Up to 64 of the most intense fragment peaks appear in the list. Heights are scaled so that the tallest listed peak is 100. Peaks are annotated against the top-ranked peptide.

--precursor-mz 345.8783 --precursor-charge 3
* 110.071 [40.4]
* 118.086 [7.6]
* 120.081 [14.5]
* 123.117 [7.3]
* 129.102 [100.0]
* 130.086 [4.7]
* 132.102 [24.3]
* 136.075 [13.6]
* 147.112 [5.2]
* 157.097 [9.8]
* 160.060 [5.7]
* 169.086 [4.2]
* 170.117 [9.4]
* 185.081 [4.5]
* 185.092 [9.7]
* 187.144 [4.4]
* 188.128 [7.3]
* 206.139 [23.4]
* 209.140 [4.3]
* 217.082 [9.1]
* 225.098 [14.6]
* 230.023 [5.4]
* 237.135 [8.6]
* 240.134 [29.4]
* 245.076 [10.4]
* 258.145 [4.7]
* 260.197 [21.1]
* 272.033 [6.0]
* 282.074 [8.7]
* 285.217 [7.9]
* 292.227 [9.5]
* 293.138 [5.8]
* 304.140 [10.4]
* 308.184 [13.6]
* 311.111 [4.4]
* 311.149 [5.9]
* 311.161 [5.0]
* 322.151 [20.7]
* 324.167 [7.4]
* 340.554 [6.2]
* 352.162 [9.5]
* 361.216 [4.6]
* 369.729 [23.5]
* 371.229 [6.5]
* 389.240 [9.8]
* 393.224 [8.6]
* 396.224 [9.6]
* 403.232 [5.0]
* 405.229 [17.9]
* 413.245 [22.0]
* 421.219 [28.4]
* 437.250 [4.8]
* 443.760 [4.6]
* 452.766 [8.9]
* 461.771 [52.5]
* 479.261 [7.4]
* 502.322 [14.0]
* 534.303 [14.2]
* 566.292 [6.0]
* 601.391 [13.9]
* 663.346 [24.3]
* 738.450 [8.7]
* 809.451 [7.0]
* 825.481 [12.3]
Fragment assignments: 147.112 (y1 +K), 260.197 (y2 +I), 187.144 (y3^2 +I), 738.450 (y6 +LHD), 369.729 (y6^2), 825.481 (y7 +S), 413.245 (y7^2), 461.771 (y8^2 +P), 308.184 (y8^3), 663.346 (b6), 129.102 (y1-18), 130.086 (y1-17), 361.216 (y6-17^2), 452.766 (y8-18^2), 479.261 (internal-LHDI), 110.071 (imm(H))
Possible peptides: {"LPSLHDIIK": "fair", "LPSHLDIIK": "speculative"}
The order of two neighbouring residues is in doubt.

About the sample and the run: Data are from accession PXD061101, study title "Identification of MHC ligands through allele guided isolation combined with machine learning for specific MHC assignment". Sample from Homo sapiens. Sample conditions: strain: LP-1; material: cell line MHC class I immunopeptides; extract: 20% acetonitrile C18 elution. Digestion enzyme: none used. Spectra from Q Exactive, fragmentation method HCD.